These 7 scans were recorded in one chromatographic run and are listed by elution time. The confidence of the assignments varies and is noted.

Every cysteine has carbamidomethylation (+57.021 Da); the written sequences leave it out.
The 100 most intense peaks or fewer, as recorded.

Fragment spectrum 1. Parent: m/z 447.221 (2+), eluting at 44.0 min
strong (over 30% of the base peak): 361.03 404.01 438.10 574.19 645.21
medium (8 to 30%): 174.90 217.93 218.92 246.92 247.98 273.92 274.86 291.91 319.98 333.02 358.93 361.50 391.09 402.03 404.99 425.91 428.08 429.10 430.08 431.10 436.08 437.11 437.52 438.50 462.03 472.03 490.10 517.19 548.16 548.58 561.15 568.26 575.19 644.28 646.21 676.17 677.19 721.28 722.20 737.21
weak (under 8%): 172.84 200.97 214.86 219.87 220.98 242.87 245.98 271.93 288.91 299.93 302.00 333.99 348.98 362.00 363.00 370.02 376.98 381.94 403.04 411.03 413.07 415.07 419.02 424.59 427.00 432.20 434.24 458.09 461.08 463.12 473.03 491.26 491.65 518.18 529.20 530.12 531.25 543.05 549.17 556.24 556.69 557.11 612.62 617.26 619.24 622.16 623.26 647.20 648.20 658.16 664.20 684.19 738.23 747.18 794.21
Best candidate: N[Deamidated]GFGIADAK, 0.99
Calculated monoisotopic mass: 892.4290 Da
Explained intensity: 44%
Observed mass: 892.427 Da
Residues the ladder does not order: N1-G2
Peak labels: 404.01 [y(4)], 574.19 [y(6)], 361.03 [y(7)(2+)], 438.10 [parent-H2O(2+)], 490.10 [b(5)], 517.19 [y(5)], 217.93 [y(2)], 319.98 [b(3)], 676.17 [b(7)], 575.19 [y(6) iso1], 472.03 [b(5)-H2O], 333.02 [y(3)], 721.28 [y(7)], 358.93 [b(4)-H2O], 404.99 [y(4) iso1], 722.20 [y(7) iso1], 677.19 [b(7) iso1], 561.15 [b(6)], 556.24 [y(6)-H2O], 376.98 [b(4)], 518.18 [y(5) iso1], 302.00 [b(3)-H2O], 172.84 [b(2)], 658.16 [b(7)-H2O], 491.26 [b(5) iso1], 747.18 [b(8)], 200.97 [y(2)-NH3]

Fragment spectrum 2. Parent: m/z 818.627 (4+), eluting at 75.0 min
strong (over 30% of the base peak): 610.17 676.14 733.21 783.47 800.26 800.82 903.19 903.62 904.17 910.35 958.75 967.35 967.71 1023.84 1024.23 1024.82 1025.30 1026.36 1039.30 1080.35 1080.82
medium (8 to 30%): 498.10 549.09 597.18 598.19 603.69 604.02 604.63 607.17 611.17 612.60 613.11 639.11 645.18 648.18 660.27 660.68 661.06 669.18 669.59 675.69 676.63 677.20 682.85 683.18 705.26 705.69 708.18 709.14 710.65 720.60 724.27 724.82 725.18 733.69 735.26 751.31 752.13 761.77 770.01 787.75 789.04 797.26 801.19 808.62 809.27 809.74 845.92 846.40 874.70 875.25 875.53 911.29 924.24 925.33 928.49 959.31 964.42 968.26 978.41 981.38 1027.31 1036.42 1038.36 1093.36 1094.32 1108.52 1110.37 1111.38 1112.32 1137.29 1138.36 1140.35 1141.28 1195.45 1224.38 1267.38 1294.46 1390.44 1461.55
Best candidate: HLANVAEGN[Deamidated]GFLLQGGDCAESFAEHGADNIR as its M+1 isotope, 0.80; HLAN[Deamidated]VAEGNGFLLQGGDCAESFAEHGADNIR as its M+1 isotope, 0.10
Observed mass: 3270.479 Da (M+1 peak)
Peak labels (first sequence): 903.62 [y(17)(2+)], 967.71 [y(18)(2+)], 1024.23 [y(19)(2+)], 1080.35 [y(20)(2+)], 846.40 [y(15)(2+) or y(24)(3+)], 1111.38 [b(11)], 964.42 [b(10)], 669.59 [b(13)(2+)], 1112.32 [b(11) iso1], 735.26 [b(7)], 789.04 [y(14)(2+) or y(22)(3+)]

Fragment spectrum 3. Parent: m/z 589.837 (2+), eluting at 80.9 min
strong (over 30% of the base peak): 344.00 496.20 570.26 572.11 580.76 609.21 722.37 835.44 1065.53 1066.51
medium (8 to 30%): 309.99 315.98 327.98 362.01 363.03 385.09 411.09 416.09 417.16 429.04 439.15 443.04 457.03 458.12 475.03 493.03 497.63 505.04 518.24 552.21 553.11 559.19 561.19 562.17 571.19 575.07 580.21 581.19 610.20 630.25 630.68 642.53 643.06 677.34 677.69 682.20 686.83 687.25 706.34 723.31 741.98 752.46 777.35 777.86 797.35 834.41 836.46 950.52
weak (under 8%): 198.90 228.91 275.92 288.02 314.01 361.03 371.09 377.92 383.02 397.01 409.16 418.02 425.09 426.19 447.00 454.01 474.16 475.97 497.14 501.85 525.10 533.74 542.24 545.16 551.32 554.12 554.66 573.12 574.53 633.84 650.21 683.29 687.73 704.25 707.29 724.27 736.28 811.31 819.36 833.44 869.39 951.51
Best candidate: IN[Deamidated]DLILSVYK, 0.99
Calculated monoisotopic mass: 1177.6594 Da
Explained intensity: 46%
Observed mass: 1177.659 Da
Residues the ladder does not order: Y9-K10
Peak labels: 609.21 [y(5)], 1065.53 [y(9)], 722.37 [y(6)], 344.00 [b(3)], 835.44 [y(7)], 496.20 [y(4)], 580.76 [parent-H2O(2+)], 570.26 [b(5)], 1066.51 [y(9) iso1], 457.03 [b(4)], 610.20 [y(5) iso1], 723.31 [y(6) iso1], 439.15 [b(4)-H2O], 552.21 [b(5)-H2O], 950.52 [y(8)], 309.99 [y(2)], 836.46 [y(7) iso1], 315.98 [a(3)], 458.12 [b(4) iso1], 683.29 [b(6)], 497.14 [y(4) iso1], 951.51 [y(8) iso1], 542.24 [a(5)], 409.16 [y(3)], 869.39 [b(8)]

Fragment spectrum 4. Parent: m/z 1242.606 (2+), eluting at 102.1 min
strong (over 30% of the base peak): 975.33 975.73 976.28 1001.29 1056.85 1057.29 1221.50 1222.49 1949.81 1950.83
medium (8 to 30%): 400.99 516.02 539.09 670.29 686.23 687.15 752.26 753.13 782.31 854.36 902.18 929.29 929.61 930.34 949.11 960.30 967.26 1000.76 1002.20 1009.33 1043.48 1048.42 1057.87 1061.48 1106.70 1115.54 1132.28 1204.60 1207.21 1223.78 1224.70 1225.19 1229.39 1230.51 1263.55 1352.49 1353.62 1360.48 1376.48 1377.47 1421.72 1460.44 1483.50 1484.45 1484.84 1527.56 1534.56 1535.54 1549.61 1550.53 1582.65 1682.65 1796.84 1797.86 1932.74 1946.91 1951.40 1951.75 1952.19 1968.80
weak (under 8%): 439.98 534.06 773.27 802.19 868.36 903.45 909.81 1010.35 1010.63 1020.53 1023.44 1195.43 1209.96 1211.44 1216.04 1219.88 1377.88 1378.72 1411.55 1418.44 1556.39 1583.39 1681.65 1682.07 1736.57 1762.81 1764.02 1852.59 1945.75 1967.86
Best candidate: GTIVYPGNFGTFNWGSVAVDPER as its M+1 isotope, 0.80; GTIVYPGNFGTFN[Deamidated]WGSVAVDPER, 0.15
Either deamidation, or the instrument picked a heavier isotope.
Observed mass: 2483.197 Da (M+1 peak)
Peak labels (first sequence): 975.73 [y(18)(2+)], 1950.83 [y(18) iso1], 1057.29 [y(19)(2+)], 1949.81 [y(18)], 929.29 [y(9)], 1535.54 [y(14) iso1], 400.99 [y(3)], 1115.54 [y(10)], 1534.56 [y(14)], 516.02 [y(4)], 670.29 [b(7)-H2O], 686.23 [y(6)], 1376.48 [y(12)], 1377.47 [y(12) iso1], 1204.60 [y(22)-H2O(2+)], 1229.39 [y(11)], 1932.74 [y(18)-NH3], 854.36 [y(8)-H2O], 1967.86 [b(19)], 1211.44 [y(11)-H2O], 534.06 [b(5)], 802.19 [b(8)], 1852.59 [y(17)]

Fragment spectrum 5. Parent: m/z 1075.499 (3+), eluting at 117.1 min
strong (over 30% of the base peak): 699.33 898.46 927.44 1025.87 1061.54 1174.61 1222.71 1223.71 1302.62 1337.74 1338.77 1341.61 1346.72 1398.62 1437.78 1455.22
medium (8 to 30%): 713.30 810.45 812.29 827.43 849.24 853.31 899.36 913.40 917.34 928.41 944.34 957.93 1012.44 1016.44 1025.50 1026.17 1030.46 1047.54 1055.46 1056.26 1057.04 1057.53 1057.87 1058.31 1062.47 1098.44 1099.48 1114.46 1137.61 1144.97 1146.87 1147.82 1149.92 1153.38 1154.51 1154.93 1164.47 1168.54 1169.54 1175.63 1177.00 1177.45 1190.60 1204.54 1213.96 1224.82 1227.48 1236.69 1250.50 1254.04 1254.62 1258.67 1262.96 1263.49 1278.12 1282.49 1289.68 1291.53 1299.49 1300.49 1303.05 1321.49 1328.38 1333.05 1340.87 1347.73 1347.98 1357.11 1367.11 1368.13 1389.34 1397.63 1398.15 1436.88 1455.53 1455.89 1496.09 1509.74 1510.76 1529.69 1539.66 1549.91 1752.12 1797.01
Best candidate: EKSEFSYGWNAQTGEYGDLYAQGVIDPAK as its M+1 isotope, 0.85
Calculated monoisotopic mass: 3222.4782 Da
Explained intensity: 33%
Observed mass: 3223.475 Da (M+1 peak)
Residues the ladder does not order: E1-S6, G8-W9, N10-A11, Q12-E15, V24-I25, P27-K29
Peak labels: 1061.54 [y(10)], 898.46 [y(9)], 1455.22 [b(26)(2+)], 1346.72 [y(13)], 699.33 [y(7)], 1174.61 [y(11)], 1025.87 [b(18)(2+)], 1509.74 [y(14)], 1062.47 [y(10) iso1], 1263.49 [b(22)(2+)], 1347.73 [y(13) iso1], 827.43 [y(8)], 810.45 [y(8)-NH3], 1114.46 [b(9)], 1258.67 [y(23)(2+)], 1175.63 [y(11) iso1], 899.36 [y(9) iso1], 1299.49 [b(11)], 1397.63 [b(25)(2+)], 1289.68 [y(12)], 1510.76 [y(14) iso1], 1177.00 [y(22)(2+)], 853.31 [b(7)-H2O], 1300.49 [b(11) iso1], 1282.49 [b(11)-NH3 or b(23)-H2O(2+)], 1291.53 [b(23)(2+)], 1055.46 [y(20)(2+)]

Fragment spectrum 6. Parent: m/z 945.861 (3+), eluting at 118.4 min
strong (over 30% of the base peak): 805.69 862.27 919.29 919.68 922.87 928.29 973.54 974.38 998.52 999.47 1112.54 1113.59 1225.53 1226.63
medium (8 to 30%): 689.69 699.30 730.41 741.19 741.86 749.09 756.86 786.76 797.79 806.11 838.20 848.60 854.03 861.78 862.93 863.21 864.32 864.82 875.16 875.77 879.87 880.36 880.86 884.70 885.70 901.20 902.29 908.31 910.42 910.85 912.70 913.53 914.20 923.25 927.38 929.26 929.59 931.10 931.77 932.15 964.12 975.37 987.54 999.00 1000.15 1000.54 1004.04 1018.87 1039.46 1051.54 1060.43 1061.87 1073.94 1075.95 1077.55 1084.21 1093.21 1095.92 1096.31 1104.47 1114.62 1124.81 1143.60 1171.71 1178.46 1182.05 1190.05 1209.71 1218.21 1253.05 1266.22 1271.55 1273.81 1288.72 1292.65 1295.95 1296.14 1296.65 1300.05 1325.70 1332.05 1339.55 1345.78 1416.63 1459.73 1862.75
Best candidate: KFFEEVALLSQAFVIN[Deamidated]PDLTVAAAIK, 0.75
Observed mass: 2834.561 Da
Peak labels: 998.52 [y(10)], 919.29 [b(16)(2+)], 1226.63 [y(12)], 805.69 [b(14)(2+)], 862.27 [b(15)(2+)], 1288.72 [b(24)(2+)], 1077.55 [b(9)], 879.87 [y(17)(2+)], 1182.05 [b(21)(2+)], 1292.65 [b(11)], 1325.70 [y(13)], 1253.05 [b(23)(2+)]

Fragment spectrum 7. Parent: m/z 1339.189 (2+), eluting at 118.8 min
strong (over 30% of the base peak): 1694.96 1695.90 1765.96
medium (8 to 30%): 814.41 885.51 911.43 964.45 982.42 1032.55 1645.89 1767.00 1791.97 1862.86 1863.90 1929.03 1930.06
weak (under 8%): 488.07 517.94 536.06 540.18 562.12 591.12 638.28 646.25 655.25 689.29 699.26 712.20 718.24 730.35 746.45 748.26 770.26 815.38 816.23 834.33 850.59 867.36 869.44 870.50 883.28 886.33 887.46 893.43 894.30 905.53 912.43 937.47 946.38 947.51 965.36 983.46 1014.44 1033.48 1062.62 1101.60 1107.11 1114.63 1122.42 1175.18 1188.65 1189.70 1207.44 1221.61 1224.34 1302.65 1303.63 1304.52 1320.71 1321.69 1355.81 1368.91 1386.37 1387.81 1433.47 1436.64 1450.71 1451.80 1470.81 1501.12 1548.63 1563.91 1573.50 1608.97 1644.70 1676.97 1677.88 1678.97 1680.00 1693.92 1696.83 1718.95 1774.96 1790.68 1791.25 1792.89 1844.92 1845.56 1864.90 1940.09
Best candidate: VIDFTTAYAPFFN[Deamidated]GVFAPADLSIAK as its M+1 isotope, 0.90
Calculated monoisotopic mass: 2675.3523 Da
Explained intensity: 70%
Observed mass: 2676.363 Da (M+1 peak)
Residues the ladder does not order: V1-A7, P10-F11, G14-V15, P18-K25
Peak labels: 1694.96 [y(16)], 1695.90 [y(16) iso1], 1765.96 [y(17)], 1767.00 [y(17) iso1], 1862.86 [b(17)], 814.41 [y(8)], 885.51 [y(9)], 1032.55 [y(10)], 1929.03 [y(18)], 982.42 [b(9)], 964.45 [b(9)-H2O], 1791.97 [b(16)], 1930.06 [y(18) iso1], 1863.90 [b(17) iso1], 911.43 [b(8)], 965.36 [b(9)-H2O iso1], 1644.70 [b(15)], 1303.63 [y(13)], 1844.92 [b(17)-H2O], 1033.48 [y(10) iso1], 1450.71 [y(14)], 1304.52 [y(13) iso1], 912.43 [b(8) iso1], 893.43 [b(8)-H2O], 1188.65 [y(12)], 983.46 [b(9) iso1], 815.38 [y(8) iso1], 730.35 [b(7)-H2O], 1189.70 [y(12) iso1], 886.33 [y(9) iso1], 1451.80 [y(14) iso1], 1792.89 [b(16) iso1], 1114.63 [y(11)-NH3], 894.30 [b(8)-H2O iso1]

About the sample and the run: Sample species: Rhizobium cf. leguminosarum. The study examines how Rhizobium leguminosarum metabolises sulfoquinovose by comparing whole-cell proteomes of cultures grown with and without sulfoquinovose. Five biological replicates per growth condition were analysed by label-free quantification. Recorded for this sample: material: whole cell lysate; treatment: sulfoquinovose. Digestion was done with trypsin. The measurements used LTQ Orbitrap Elite as the mass spectrometer and CID for fragmentation. MS2 resolution: low (0.5 m/z tolerance).